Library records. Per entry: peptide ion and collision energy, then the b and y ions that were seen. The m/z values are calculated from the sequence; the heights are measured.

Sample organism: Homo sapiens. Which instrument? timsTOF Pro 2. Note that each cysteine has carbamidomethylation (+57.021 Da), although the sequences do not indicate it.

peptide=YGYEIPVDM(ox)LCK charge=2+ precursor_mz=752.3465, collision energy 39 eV
* 221.092 -> 17.3 b2;
* 307.143 -> 27.5 y2;
* 384.155 -> 21.3 b3;
* 420.228 -> 14.2 y3;
* 513.198 -> 38.0 b4;
* 567.263 -> 7.6 y4;
* 626.282 -> 20.7 b5;
* 682.290 -> 16.2 y5;
* 723.335 -> 8.0 b6;
* 781.358 -> 6.4 y6;
* 822.403 -> 14.9 b7;
* 878.411 -> 100.0 y7;
* 937.430 -> 10.2 b8;
* 991.495 -> 10.9 y8;
* 1084.466 -> 11.3 b9;
* 1120.538 -> 24.9 y9;
* 1283.601 -> 9.6 y10;
* 1340.622 -> 14.7 y11

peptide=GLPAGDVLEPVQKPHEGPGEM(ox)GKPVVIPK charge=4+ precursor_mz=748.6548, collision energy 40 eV
* 244.166 -> 91.8 y2;
* 268.166 -> 85.7 b3;
* 339.203 -> 88.8 b4;
* 511.251 -> 22.4 b6;
* 610.320 -> 53.1 b7;
* 652.439 -> 65.3 y6;
* 844.445 -> 100.0 y16 2+;
* 1135.104 -> 88.8 y21 2+;
* 1191.646 -> 85.7 y22 2+;
* 1327.205 -> 79.6 y25 2+

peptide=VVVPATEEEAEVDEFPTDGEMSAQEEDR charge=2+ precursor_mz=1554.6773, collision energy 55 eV
* 419.188 -> 100.0 y3;
* 548.231 -> 47.9 y4;
* 676.290 -> 73.4 y5;
* 825.435 -> 42.6 b8;
* 834.359 -> 81.9 y7;
* 954.478 -> 70.2 b9;
* 965.399 -> 54.2 y8;
* 1025.515 -> 37.2 b10;
* 1151.463 -> 55.3 y10;
* 1154.558 -> 77.6 b11;
* 1253.626 -> 50.0 b12;
* 1368.653 -> 56.4 b13;
* 1464.591 -> 54.2 y13